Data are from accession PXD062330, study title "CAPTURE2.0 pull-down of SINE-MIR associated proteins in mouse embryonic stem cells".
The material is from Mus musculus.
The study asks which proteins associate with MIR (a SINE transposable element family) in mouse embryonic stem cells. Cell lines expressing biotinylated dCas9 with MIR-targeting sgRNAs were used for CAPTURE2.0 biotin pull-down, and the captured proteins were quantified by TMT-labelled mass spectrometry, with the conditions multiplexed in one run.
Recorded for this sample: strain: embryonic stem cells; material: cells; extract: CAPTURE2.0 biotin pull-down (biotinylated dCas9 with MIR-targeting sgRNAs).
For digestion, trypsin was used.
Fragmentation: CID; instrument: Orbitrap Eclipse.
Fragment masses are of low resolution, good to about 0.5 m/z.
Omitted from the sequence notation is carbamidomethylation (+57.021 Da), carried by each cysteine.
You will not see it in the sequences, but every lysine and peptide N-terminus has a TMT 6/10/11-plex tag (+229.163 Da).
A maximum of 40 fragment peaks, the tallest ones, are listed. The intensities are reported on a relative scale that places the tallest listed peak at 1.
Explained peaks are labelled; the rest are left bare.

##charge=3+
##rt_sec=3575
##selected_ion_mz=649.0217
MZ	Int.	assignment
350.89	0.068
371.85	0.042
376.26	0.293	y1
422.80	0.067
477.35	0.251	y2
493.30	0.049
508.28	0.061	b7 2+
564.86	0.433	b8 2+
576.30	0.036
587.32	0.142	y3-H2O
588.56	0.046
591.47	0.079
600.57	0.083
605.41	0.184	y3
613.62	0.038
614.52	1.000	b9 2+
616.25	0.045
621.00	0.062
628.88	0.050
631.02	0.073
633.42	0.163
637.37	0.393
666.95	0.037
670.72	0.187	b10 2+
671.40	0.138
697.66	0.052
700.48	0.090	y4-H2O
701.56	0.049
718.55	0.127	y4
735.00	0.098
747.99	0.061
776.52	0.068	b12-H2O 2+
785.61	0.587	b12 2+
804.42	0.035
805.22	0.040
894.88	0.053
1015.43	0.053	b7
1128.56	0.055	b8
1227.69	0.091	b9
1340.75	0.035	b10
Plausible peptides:
1. DDPEVDDLVLQTK (prob. 0.99)
Mods: only the fixed ones; Precursor error: -1.3 ppm; Matched intensity: 66%; Cleavages seen: 6 of 12; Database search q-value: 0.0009; Precursor neutral mass: 1944.043 Da; Stretches of unproven order: D1-D7